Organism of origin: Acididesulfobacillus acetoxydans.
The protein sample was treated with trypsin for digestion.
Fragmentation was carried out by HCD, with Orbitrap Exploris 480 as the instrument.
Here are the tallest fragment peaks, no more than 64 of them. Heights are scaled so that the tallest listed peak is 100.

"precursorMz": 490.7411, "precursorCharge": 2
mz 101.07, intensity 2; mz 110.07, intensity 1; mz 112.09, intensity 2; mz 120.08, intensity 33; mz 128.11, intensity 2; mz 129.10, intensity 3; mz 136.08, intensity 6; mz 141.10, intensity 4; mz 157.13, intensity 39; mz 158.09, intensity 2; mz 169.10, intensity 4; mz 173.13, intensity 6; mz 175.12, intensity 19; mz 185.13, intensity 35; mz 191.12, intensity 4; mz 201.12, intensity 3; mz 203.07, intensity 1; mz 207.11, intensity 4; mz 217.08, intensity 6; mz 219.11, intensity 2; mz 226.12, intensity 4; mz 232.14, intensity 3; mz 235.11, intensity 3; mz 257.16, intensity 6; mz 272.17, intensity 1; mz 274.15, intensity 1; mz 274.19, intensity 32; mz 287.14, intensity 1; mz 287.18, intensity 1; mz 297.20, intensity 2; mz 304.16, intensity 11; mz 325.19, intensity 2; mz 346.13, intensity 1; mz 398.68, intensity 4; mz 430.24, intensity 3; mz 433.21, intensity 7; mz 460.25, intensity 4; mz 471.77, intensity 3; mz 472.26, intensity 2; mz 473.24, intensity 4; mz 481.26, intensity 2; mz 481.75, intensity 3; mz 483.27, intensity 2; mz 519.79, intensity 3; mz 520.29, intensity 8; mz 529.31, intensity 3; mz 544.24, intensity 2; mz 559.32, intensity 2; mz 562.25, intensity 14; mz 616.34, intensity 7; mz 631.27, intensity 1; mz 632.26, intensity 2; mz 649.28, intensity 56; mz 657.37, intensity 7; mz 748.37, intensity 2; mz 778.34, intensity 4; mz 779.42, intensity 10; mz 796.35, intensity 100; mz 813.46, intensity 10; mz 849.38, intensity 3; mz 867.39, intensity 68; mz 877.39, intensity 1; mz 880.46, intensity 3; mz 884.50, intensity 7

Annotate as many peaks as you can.
175.12 is y1 +R; 304.16 is y2 +E; 433.21 is y3 +E; 562.25 is y4 +E; 649.28 is y5 +S; 796.35 is y6 +F; 398.68 is y6^2; 867.39 is y7 +A; 185.13 is b2 +IA; 158.09 is y1-NH3; 287.14 is y2-NH3; 544.24 is y4-H2O; 631.27 is y5-H2O; 778.34 is y6-H2O; 849.38 is y7-H2O; 157.13 is a2; 191.12 is int. AF-CO; 207.11 is int. FS-CO; 217.08 is int. SE; 219.11 is int. AF; 235.11 is int. FS; 112.09 is imm R-NH3; 120.08 is imm F

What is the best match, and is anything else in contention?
{"IAFSEEER": "firm"}
Probable second peptide in the scan: VTYGVGVER (2+), giving 201.12 is b2; 460.25 is y4; 559.32 is y5; 616.34 is y6; 880.46 is y8